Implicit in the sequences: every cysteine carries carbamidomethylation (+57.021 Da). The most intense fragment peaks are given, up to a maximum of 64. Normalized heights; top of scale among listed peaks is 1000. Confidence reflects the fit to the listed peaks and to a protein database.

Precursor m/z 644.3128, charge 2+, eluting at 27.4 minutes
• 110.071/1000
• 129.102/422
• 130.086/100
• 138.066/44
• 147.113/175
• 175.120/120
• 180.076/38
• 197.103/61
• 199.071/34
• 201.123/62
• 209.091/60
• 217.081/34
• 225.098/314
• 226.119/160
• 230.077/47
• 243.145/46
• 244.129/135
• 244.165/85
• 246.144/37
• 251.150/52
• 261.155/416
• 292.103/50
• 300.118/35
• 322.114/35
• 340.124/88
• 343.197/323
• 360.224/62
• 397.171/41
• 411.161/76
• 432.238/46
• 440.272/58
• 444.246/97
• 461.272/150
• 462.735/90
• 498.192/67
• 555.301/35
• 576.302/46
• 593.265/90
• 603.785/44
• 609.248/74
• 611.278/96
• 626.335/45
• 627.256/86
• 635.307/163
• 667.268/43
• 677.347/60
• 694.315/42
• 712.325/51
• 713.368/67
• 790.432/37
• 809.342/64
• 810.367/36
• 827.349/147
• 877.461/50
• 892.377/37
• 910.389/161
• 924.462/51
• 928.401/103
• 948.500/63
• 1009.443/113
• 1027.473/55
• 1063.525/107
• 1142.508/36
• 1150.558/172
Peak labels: [(147.113, "y1 +K"), (261.155, "y2 +N"), (360.224, "y3 +V"), (461.272, "y4 +T"), (576.302, "y5 +D"), (677.347, "y6 +T"), (790.432, "y7 +L"), (877.461, "y8 +S"), (948.500, "y9 +A"), (1063.525, "y10 +D"), (1150.558, "y11 +S"), (225.098, "b2 +HS"), (340.124, "b3 +D"), (411.161, "b4 +A"), (498.192, "b5 +S"), (611.278, "b6 +L"), (712.325, "b7 +T"), (827.349, "b8 +D"), (928.401, "b9 +T"), (1027.473, "b10 +V"), (129.102, "y1-H2O"), (130.086, "y1-NH3"), (243.145, "y2-H2O"), (244.129, "y2-NH3"), (343.197, "y3-NH3"), (444.246, "y4-NH3"), (322.114, "b3-H2O"), (593.265, "b6-H2O"), (694.315, "b7-H2O"), (809.342, "b8-H2O"), (910.389, "b9-H2O"), (197.103, "a2"), (635.307, "precursor-H2O 2+"), (199.071, "TD-H2O internal"), (201.123, "SL internal"), (217.081, "TD internal"), (110.071, "imm. H")]
Call: HSDASLTDTVNK
Confidence in the match: confident
Close rivals: n/a
Chemical formula: C52H86N16O22
Monoisotopic mass: 1286.6103 Da
Precursor mass error: +0.6 ppm
Matched intensity: 76%
Backbone bonds with an ion: 11 of 11
Protein match: Protein TASOR (TASOR, Q9UK61)
Order not fixed by the main ion series: none

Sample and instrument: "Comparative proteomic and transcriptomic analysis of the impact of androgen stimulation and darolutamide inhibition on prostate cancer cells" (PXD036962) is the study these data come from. Biological source: Homo sapiens. Recorded for this sample: strain: VCaP; material: prostate cancer cell line. Digestion was done with trypsin. The peptide ions were fragmented by HCD; the mass spectrometer was Q Exactive Plus.